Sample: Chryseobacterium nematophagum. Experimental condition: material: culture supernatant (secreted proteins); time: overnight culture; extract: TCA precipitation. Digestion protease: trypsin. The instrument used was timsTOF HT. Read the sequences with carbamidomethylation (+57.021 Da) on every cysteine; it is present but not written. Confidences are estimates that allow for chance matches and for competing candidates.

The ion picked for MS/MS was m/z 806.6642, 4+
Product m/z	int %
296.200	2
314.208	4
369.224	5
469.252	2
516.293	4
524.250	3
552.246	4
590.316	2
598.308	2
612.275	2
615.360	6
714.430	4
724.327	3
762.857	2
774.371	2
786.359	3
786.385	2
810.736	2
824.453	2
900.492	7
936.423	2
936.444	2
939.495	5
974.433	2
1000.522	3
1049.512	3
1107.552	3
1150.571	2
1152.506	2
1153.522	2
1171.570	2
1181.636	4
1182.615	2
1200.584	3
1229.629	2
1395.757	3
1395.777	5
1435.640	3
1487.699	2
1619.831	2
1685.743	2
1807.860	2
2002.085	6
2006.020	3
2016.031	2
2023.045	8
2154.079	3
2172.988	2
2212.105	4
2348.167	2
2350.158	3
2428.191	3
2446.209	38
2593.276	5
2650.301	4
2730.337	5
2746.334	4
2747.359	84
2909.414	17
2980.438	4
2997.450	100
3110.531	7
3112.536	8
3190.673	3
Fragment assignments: 469.252 y_3+ +FFR, 598.308 y_4+ +E, 939.495 y_7+ +DLL, 1181.636 y_9+ +NK, 1395.757 y_11+ +TI, 2212.105 y_19+, 2446.209 y_21+ +PH, 2593.276 y_22+ +F, 2650.301 y_23+ +G, 2747.359 y_24+ +P, 2997.450 y_26+ +SY, 3110.531 y_27+ +I, 314.208 b_3+ +LIS, 1200.584 b_11+, 2006.020 y_17-H2O+, 2428.191 y_21-H2O+, 2730.337 y_24-NH3+, 2980.438 y_26-NH3+, 296.200 b_3-H2O+
Peptide matches:
1. LISYPGFPHGMPTTEAETINKDLLEFFR: firm, 99%
Modified residues: none
Chemical formula: C149H223N35O43S
Calculated monoisotopic mass: 3222.6060 Da
Explained intensity: 64%
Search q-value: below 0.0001
Protein match: Alpha/beta hydrolase (D1632_10980, A0A3M7LDE8)
Position in protein: 245-272
Species: Chryseobacterium nematophagum
Residues the ladder does not order: P8-H9, G10-M11, P12-E17, T18-I19, N20-K21, D22-L24, F26-R28